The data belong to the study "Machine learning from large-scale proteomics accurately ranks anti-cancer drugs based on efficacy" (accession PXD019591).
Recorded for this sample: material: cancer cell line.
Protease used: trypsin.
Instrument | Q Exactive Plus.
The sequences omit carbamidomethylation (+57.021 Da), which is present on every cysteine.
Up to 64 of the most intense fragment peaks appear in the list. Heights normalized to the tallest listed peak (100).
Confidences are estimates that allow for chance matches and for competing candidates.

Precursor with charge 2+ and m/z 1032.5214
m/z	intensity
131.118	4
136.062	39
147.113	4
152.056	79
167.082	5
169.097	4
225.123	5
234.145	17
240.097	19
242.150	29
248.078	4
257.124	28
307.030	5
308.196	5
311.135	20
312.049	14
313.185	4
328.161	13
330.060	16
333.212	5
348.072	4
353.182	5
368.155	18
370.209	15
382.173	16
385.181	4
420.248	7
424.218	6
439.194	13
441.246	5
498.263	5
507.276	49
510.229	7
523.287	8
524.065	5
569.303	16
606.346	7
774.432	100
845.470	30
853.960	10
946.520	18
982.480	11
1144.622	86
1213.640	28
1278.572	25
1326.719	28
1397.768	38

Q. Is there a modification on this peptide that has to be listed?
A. Yes - phosphorylation on S8.

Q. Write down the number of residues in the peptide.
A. 20 residues long.

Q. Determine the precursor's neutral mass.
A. Result 2063.028 Da; calc: (m/z − 1.00728) × 2.

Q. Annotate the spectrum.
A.
mz,ion
147.113,y1 +K
234.145,y2 +S
333.212,y3 +V
420.248,y4 +S
507.276,y5 +S
606.346,y6 +V
774.432,y8 +PA
845.470,y9 +A
946.520,y10 +T
1144.622,y12 +PT
242.150,b2 +LQ
370.209,b3 +Q
498.263,b4 +Q
569.303,b5 +A
1213.640,y13-H3PO4
1326.719,y14-H3PO4
1397.768,y15-H3PO4
225.123,b2-NH3
353.182,b3-NH3
169.097,internal AP
257.124,internal QQ
328.161,internal QQA
385.181,internal QQQ

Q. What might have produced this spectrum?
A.
1. LQQQAALS[Phospho]PTTAPAVSSVSK: 99%

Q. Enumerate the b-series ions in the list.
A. b2, b3, b4 and b5.

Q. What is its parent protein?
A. Transcriptional repressor p66-beta (GATAD2B, Q8WXI9), residues 479 to 498.